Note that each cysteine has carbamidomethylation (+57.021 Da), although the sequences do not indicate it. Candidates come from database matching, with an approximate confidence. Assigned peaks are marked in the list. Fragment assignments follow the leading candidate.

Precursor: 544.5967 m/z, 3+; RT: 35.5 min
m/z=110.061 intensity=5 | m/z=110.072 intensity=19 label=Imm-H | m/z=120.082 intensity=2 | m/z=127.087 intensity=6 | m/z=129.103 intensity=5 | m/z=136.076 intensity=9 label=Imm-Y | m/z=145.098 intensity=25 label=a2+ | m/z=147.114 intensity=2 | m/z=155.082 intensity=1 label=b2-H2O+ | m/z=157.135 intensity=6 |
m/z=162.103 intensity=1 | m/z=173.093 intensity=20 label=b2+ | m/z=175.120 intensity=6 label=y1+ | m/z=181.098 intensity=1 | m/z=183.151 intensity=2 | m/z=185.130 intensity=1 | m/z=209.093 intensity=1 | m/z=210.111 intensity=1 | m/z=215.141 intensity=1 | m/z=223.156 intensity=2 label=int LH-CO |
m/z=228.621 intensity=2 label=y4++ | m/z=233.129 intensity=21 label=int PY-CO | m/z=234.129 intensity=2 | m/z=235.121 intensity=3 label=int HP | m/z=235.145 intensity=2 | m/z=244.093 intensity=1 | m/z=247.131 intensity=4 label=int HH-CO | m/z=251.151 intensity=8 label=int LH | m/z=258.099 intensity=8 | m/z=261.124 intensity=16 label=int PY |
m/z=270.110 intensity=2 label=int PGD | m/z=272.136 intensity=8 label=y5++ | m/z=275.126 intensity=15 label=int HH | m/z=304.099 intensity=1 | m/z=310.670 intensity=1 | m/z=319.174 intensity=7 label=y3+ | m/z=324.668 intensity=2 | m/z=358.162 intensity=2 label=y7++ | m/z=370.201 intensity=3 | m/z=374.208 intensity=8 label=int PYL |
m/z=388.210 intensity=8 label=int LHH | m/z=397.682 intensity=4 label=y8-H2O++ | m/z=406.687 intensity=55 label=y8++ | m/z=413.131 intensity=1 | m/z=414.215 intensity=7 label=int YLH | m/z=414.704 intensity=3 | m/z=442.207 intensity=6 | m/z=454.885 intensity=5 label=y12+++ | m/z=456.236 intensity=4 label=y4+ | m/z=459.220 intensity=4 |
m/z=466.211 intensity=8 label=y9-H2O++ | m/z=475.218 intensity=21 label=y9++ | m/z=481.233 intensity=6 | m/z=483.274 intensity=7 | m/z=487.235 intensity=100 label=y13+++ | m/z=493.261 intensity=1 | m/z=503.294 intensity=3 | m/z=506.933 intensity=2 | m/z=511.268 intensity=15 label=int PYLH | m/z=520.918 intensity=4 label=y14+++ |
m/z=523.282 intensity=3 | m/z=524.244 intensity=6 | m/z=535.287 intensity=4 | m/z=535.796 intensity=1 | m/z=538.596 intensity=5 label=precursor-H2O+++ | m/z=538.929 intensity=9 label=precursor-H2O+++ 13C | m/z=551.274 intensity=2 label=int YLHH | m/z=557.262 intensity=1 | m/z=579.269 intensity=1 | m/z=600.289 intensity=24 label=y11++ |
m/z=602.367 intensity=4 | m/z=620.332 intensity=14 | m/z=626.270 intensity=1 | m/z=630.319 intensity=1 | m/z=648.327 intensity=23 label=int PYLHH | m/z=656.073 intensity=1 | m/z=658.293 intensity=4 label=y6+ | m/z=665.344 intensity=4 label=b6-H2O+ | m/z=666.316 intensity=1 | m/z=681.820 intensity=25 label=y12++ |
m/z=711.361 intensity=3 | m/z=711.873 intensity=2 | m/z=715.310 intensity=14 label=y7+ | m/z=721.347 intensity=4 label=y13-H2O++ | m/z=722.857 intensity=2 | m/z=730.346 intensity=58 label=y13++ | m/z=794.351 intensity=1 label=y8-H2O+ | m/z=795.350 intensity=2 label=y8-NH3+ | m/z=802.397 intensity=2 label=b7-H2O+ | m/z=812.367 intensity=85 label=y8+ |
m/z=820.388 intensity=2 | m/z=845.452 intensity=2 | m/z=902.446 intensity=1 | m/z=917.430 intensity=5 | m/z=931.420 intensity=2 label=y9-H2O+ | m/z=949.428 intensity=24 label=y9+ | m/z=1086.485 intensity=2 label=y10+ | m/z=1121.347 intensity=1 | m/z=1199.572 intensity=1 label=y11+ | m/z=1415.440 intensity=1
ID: ATPYLHHPGDSHSGR - high
Modified residues: none
Intensity explained: 83%
Bond coverage: 13 of 14
Source protein: COMM domain-containing protein 5 (COMMD5, Q9GZQ3)
Position in protein: 7-21
Protein's organism: Homo sapiens
Neutral mass: 1630.768 Da
Stretches of unproven order: S13-G14

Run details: Sample origin: Homo sapiens. MS/MS fragmentation: HCD.